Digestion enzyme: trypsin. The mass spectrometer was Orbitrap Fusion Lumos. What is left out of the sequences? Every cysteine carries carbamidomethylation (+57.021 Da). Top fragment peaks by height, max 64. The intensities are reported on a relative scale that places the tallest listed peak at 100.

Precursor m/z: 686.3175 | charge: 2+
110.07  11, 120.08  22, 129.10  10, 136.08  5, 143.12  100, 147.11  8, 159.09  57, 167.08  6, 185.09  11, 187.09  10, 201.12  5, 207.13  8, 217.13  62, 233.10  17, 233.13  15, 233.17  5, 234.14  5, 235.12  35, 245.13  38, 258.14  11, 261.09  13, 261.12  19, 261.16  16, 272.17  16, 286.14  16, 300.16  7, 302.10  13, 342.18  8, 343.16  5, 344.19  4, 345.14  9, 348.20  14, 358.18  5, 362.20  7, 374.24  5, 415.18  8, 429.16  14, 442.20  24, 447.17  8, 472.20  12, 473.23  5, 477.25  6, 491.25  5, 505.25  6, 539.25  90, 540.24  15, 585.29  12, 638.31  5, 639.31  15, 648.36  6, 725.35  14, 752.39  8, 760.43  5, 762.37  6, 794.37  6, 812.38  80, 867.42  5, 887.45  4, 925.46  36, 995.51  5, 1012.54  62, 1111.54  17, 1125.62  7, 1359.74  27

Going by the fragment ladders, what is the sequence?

The neutral mass calculated from the precursor m/z 686.3175 and charge 2+ is 1370.620 Da.

y ladder as read from the C-terminus, with water plus a proton (19.018) as the base:
y1 147.11: +128.09 = K
y2 234.14: +87.03 = S
y3 362.20: +128.06 = Q
y4 491.25: +129.05 = E
y5 638.31: +147.06 = F
y6 725.35: +87.04 = S
y7 812.38: +87.03 = S
y8 925.46: +113.08 = L/I
y9 1111.54: +186.08 = W
The last y ion falls 260.09 short of MH+, which corresponds to possibly E + M (order not shown)

b series, read from the N-terminus, beginning at a proton (1.007):
b2 261.09: +260.08 = possibly E + M (order not shown)
b3 447.17: +186.08 = W

The steps fix [260.08]WLSSFEQSK, where a mass stands for residues that they leave open. Leu and Ile weigh the same, so both are written L.

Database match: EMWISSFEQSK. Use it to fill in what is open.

- EM: calculated 260.083, observed 260.08
Calculated mass 1370.618 Da; observed 1370.620 Da.

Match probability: 99%
Identified fragments:
imm(F): 120.08
y1-H2O: 129.10
y1: 147.11
imm(W): 159.09
a2: 233.10
y2: 234.14
b2: 261.09
y3-H2O: 344.19
y3: 362.20
b3-H2O: 429.16
b3: 447.17
y4-H2O: 473.23
y4: 491.25
y5: 638.31
y6: 725.35
y7-H2O: 794.37
y7: 812.38
y8: 925.46
y9: 1111.54